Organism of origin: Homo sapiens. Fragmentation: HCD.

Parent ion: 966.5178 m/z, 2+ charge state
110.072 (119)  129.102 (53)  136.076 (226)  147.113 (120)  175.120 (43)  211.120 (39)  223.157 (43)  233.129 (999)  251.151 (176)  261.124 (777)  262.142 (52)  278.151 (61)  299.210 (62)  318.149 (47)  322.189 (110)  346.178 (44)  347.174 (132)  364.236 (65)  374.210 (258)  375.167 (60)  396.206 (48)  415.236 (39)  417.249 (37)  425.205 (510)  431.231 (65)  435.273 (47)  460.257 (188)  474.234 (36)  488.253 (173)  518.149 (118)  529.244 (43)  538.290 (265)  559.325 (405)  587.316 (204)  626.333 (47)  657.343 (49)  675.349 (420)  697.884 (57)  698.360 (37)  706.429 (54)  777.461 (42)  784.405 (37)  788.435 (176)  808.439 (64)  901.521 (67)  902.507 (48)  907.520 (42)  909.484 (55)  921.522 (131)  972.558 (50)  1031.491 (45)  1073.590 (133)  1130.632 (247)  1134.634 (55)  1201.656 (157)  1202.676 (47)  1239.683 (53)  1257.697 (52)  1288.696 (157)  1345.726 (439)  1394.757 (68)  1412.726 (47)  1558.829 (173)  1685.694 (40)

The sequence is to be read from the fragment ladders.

Precursor (2+) at m/z 966.5178: neutral mass 1931.021 Da.

y series, C-terminal residue first, counted from water plus a proton (19.018):
y1 147.113: +128.095 = K
y2 262.142: +115.029 = D
y3 425.205: +163.063 = Y
y4 538.290: +113.085 = L/I
y5 675.349: +137.059 = H
y6 788.435: +113.086 = L/I
y7 901.521: +113.086 = L/I
y8 972.558: +71.037 = A
y10 1130.632: +158.074 = a gap, perhaps A + S, or G + T
y11 1201.656: +71.024 = A
y12 1288.696: +87.040 = S
y13 1345.726: +57.030 = G
y? 1558.829: +213.103 = a gap, perhaps G + R, or N + V
From the last y ion to the intact peptide (MH+): 373.20 = a gap that this step does not resolve

Take a proton (1.007) as the start and read the b series from the N-terminus:
b2 261.124: +260.117 = a gap, perhaps L/I + M(+15.99), or P + Y
b3 374.210: +113.086 = L/I
b4 431.231: +57.021 = G
b5 488.253: +57.022 = G
b6 587.316: +99.063 = V
b? 1257.697: +670.381 = a gap that this step does not resolve
b? 1394.757: +137.060 = H

That gives (260.117 Da)LGGVGSA(158.074 Da)ALLHLYDK; these steps do not settle the rest. Each L may be isoleucine.

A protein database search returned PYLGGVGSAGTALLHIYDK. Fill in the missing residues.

PY weighs 260.116, for the gap of 260.117.
GT weighs 158.069, for the gap of 158.074.
Total: 1931.015 Da calculated, 1931.021 Da from the precursor.

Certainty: very strong, 99%
Annotation:
110.072  immonium H
129.102  y1-H2O
136.076  immonium Y
147.113  y1
223.157  int. LH-CO
233.129  a2
251.151  int. LH
261.124  b2
262.142  y2
364.236  int. LLH
374.210  b3
425.205  y3
431.231  b4
435.273  int. ALLH
460.257  a5
488.253  b5
529.244  int. HIYD
538.290  y4
559.325  a6
587.316  b6
626.333  b7-H2O
657.343  y5-H2O
675.349  y5
697.884  b15(2+)
784.405  b9-H2O
788.435  y6
901.521  y7
909.484  y18-NH3(2+)
972.558  y8
1130.632  y10
1201.656  y11
1239.683  b14-H2O
1257.697  b14
1288.696  y12
1345.726  y13
1394.757  b15
1558.829  y16